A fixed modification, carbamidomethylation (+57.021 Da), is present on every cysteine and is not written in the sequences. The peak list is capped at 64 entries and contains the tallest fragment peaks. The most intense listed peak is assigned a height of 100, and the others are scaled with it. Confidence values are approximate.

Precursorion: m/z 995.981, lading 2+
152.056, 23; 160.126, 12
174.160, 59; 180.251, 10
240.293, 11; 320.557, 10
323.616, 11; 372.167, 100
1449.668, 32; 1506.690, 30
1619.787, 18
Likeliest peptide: AYHIGPPLAAESYLN(deam)MDK, about even
Measured neutral mass: 1989.947 Da
Peak annotations: 372.17 (b(3)), 1449.67 (y(13)), 1506.69 (y(14)), 1619.79 (y(15))

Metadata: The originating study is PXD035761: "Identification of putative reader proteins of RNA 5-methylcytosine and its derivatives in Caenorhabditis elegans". Sample: Caenorhabditis elegans. Experimental condition: material: whole worm lysate, RNA bait pulldown; time: gravid adult; medium: NGM plates with E. coli HB101. The proteins were cleaved with trypsin. Instrument of acquisition: Q Exactive. Note that fragments of known charge are reported as if singly charged.